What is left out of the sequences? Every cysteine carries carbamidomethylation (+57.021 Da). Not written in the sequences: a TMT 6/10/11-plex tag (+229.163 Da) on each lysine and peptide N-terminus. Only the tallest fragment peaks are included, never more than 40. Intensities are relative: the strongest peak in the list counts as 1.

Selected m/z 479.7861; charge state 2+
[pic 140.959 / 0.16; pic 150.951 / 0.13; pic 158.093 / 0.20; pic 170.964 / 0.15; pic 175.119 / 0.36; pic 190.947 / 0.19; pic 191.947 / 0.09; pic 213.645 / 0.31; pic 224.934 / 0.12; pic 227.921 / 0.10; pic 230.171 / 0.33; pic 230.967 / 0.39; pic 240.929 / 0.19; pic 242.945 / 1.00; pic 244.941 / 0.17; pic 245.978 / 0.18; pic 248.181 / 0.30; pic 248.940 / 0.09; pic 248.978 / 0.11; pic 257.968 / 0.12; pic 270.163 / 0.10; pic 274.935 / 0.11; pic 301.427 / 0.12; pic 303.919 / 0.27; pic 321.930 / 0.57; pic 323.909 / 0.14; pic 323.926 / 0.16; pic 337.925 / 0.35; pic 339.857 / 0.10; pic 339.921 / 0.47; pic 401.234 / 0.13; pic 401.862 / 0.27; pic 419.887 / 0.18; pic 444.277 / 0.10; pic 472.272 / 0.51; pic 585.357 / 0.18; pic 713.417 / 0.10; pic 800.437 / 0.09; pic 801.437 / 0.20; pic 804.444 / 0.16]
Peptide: NGALQAR, probability 0.95
Modifications: only the fixed ones
Chemical formula: C37[13C]4H72N13[15N]O12
Calculated mass: 957.5559 Da
Precursor mass error: +1.9 ppm
Backbone bonds with an ion: 5 of 6
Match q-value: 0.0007
Observed mass: 957.558 Da
Assignments:
m/z 175.119: y1 +R
m/z 401.234: b2 +NG
m/z 472.272: b3 +A
m/z 585.357: b4 +L
m/z 713.417: b5 +Q
m/z 158.093: y1-NH3
m/z 444.277: a3
m/z 230.171: cleaved tag

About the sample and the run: Material from Mus musculus was analysed. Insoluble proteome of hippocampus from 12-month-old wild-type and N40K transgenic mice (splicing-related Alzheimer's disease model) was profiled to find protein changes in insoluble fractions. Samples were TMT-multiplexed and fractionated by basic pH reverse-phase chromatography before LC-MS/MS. Sample conditions: run type: fraction series; material: hippocampus; time: 12 months of age; extract: RIPA-insoluble fraction (8 M urea, 2% SDS); tmt mix: wild type and N40K transgenic; fraction: 35. Enzymatic digestion was performed using trypsin. The measurements used Q Exactive HF as the mass spectrometer and HCD for fragmentation.